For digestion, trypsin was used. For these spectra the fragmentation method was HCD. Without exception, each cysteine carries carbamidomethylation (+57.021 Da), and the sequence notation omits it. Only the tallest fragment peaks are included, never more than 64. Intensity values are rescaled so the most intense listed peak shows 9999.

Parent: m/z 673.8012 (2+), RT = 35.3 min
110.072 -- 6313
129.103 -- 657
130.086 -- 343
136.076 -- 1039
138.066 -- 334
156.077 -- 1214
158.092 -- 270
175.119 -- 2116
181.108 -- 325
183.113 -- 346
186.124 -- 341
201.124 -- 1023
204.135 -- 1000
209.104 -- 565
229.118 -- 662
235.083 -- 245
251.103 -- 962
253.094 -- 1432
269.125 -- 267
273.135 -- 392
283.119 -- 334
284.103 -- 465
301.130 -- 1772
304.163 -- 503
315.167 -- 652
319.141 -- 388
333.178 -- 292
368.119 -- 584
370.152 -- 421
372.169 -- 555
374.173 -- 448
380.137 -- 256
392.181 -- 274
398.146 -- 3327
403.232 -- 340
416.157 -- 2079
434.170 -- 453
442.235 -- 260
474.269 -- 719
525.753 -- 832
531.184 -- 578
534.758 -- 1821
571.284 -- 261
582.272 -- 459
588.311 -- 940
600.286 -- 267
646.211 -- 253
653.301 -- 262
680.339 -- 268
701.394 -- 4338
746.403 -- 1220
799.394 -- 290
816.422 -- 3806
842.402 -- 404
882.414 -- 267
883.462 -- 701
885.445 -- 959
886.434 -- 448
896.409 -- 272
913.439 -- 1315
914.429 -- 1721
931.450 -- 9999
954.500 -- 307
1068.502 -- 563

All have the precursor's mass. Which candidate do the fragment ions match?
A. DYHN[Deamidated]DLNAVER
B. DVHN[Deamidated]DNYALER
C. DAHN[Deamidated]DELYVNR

A, sequence DYHN[Deamidated]DLNAVER. b and y ion matches: 13 for A, 2 for B and 1 for C.

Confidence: very strong, 99%
Peak labels:
m/z 175.119: y1+
m/z 304.163: y2+
m/z 403.232: y3+
m/z 474.269: y4+
m/z 588.311: y5+
m/z 701.394: y6+
m/z 816.422: y7+
m/z 931.450: y8+
m/z 1068.502: y9+
m/z 534.758: y9++
m/z 416.157: b3+
m/z 531.184: b4+
m/z 646.211: b5+
m/z 158.092: y1-NH3+
m/z 571.284: y5-NH3+
m/z 799.394: y7-NH3+
m/z 913.439: y8-H2O+
m/z 914.429: y8-NH3+
m/z 525.753: y9-H2O++
m/z 398.146: b3-H2O+
m/z 251.103: a2+
m/z 253.094: internal-HN[Deamidated]
m/z 273.135: internal-YH-CO
m/z 301.130: internal-YH
m/z 368.119: internal-HN[Deamidated]D
m/z 110.072: imm(H)
m/z 136.076: imm(Y)
Apparently also in the isolation window: EVYAHAGATLEGK, charge 2, m/z 673.34; its peaks: y2+ 204.135, b2+ 229.118, y3+ 333.178, b3+ 392.181, y8+ 746.403, y9+ 883.462, y10+ 954.500